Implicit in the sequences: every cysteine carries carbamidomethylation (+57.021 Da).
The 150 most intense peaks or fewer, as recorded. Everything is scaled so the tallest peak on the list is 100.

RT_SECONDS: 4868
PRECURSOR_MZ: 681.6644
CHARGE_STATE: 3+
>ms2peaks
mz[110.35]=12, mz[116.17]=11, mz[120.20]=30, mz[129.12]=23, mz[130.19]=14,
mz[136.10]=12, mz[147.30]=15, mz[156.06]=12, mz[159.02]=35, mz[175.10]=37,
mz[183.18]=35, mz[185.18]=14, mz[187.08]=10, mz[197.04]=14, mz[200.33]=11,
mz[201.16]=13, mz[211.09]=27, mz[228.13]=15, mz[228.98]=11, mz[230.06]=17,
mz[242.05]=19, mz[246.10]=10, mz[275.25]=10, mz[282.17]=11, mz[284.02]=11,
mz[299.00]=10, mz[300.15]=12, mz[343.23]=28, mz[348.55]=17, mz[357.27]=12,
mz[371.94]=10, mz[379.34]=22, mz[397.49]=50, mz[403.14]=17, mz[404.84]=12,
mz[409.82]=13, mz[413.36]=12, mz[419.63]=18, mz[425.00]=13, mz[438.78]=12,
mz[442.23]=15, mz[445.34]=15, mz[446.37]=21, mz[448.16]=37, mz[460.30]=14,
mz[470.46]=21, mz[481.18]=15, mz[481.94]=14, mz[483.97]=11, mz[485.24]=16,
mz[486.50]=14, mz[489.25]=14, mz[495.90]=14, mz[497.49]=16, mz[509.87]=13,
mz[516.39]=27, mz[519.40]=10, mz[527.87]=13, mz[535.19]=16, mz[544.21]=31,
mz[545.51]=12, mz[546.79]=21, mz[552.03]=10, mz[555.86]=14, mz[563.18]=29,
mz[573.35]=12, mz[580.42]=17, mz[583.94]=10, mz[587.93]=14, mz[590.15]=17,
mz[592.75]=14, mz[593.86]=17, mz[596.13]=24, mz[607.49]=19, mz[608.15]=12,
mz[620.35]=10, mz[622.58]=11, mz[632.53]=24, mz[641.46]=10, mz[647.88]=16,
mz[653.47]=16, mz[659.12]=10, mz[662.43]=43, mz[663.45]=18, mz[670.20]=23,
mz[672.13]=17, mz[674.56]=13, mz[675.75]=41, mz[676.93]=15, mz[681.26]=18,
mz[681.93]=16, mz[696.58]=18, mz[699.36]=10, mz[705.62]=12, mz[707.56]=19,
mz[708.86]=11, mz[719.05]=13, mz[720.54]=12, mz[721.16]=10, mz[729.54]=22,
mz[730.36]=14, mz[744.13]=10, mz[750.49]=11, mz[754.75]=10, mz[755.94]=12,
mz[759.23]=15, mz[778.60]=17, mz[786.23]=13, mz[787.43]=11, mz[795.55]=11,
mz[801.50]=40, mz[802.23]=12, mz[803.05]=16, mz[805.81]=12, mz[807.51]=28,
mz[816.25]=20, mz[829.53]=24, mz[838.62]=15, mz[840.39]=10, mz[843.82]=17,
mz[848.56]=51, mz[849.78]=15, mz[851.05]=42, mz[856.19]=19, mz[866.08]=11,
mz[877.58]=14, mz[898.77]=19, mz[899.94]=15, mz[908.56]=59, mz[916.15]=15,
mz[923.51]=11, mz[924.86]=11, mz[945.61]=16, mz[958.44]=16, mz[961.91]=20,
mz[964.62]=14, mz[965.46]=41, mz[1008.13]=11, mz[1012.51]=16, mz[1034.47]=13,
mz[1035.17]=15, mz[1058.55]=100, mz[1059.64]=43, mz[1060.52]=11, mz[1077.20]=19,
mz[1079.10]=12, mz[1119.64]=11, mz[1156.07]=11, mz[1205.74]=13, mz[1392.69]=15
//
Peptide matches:
- LNDVGSDHFPIWVDLCR, probability 99%
Formula: C91H135N25O27S | Calculated monoisotopic mass: 2041.9680 Da | Precursor mass error: +1.7 ppm | Bond coverage: 13 of 16 | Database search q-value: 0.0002 | Residues whose order the peaks leave open: G5-S6, P10-I11, L15-C16
Ions assigned:
175.10: y1
448.16: y3
563.18: y4
662.43: y5
848.56: y6
1058.55: y8
1205.74: y9
672.13: y10²⁺
729.54: y11²⁺
801.50: y13²⁺
851.05: y14²⁺
908.56: y15²⁺
965.46: y16²⁺
228.13: b2
343.23: b3
442.23: b4
675.75: p-H2O³⁺
120.20: immonium F
159.02: immonium W
663.45: y5 isotope
1059.64: y8 isotope

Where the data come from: The sample originates from Methylorubrum extorquens PA1. Protease for the digest: trypsin. The spectra come from Orbitrap Fusion, and fragmentation was by HCD. Fragment tolerance: 0.5 m/z.